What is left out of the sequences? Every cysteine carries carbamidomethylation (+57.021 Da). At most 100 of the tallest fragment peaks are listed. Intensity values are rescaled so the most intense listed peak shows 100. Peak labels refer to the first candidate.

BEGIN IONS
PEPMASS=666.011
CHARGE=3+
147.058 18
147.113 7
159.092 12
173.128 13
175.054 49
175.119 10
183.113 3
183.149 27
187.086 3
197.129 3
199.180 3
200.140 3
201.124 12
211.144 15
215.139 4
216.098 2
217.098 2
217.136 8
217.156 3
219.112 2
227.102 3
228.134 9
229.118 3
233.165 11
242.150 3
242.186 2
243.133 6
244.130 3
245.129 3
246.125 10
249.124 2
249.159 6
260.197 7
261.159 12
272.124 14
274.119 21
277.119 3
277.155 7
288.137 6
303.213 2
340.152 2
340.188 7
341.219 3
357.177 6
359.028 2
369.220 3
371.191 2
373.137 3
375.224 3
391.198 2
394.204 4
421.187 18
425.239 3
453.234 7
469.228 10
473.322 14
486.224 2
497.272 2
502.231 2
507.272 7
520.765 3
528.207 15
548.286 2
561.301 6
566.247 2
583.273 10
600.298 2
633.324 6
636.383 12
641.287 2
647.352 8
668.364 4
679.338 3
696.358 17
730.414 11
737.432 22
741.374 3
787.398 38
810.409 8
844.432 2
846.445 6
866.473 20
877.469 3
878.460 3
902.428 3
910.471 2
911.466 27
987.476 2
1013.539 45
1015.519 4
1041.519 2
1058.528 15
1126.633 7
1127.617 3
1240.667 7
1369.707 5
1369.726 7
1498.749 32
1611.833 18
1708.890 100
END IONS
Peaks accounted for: y1 +R at 175.119; y2 +K at 303.213; y4 +GI at 473.322; y5 +Y at 636.383; y6 +T at 737.432; y6++ at 369.220; y7 +E at 866.473; y8 +F at 1013.539; y8++ at 507.272; y9 +I at 1126.633; y10 +N at 1240.667; y11 +E at 1369.707; y12 +E at 1498.749; y13 +L at 1611.833; y14 +P at 1708.890; b1 +(+43.01)-M at 175.054; b2 +L at 288.137; b15++ at 911.466; y3-NH3++ at 200.140; y12-NH3++ at 741.374; y14-NH3++ at 846.445; a1 at 147.058; int LP-CO at 183.149; int LP at 211.144; int LE-CO at 215.139; int NI at 228.134; int IF-CO at 233.165; int IK at 242.186; int LE at 243.133; int FE-CO at 249.124; int IF at 261.159; int FE at 277.119; int PLE at 340.188; int ENI at 357.177; int EEN at 373.137; int PLEE at 469.228; int PLEEN at 583.273; int PLEENI at 696.358
Best hit: (+43.01)-MLPLEENIFETYGIKR
Confidence: probable
Share of listed intensity explained: 61%
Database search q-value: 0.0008
Source protein: EF-hand domain-containing protein (NEMVEDRAFT_v1g240187, A7RRJ7)
Order not shown by the fragments: G13-I14

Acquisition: The sample material stems from Nematostella vectensis. The sample was digested using trypsin. The instrument in this experiment was Q Exactive. Fragment m/z values are singly charged equivalents where a charge could be assigned, and as recorded otherwise.